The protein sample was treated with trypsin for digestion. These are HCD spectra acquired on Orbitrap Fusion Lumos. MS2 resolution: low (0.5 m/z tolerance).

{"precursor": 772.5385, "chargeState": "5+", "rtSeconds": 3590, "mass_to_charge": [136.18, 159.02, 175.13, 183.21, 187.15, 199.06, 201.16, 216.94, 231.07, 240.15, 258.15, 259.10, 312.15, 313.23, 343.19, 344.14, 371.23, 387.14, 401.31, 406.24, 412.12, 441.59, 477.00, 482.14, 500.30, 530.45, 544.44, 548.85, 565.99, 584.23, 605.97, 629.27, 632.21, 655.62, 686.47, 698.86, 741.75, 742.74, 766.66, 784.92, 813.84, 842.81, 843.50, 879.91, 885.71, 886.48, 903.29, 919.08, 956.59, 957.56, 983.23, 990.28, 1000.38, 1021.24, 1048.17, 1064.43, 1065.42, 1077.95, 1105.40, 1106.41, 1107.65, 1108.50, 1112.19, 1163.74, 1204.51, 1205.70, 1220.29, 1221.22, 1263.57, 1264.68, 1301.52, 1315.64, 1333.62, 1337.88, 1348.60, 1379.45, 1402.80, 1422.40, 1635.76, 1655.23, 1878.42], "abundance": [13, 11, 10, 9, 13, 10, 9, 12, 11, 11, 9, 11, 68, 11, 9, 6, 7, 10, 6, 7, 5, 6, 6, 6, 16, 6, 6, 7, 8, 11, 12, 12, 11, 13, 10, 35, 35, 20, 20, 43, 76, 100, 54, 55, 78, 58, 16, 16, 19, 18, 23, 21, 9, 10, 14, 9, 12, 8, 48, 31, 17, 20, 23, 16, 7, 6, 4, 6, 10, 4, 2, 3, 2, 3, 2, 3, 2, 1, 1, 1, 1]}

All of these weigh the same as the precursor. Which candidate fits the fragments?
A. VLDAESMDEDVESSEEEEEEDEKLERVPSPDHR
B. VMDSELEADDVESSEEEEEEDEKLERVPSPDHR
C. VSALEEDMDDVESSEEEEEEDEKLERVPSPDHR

C. A count of matched b and y ions gives 22 for A, 22 for B and 27 for C.

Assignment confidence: firm
Annotation: y1 (175.13), y2 (312.15), y16 2+ (983.23), y17 3+ (698.86), y18 2+ (1112.19), y18 3+ (741.75), y19 3+ (784.92), y20 2+ (1220.29), y20 3+ (813.84), y21 3+ (842.81), y22 3+ (885.71), y29 3+ (1163.74), b2 (187.15), b3 (258.15), b4 (371.23), b5 (500.30), b6 (629.27), b9 (990.28), b10 (1105.40), b11 (1204.51), y22-H2O 3+ (879.91), b3-H2O (240.15), a2 (159.02), a4 (343.19), y21 2+ or b22 2+ (1263.57), b10 M+1 (1106.41)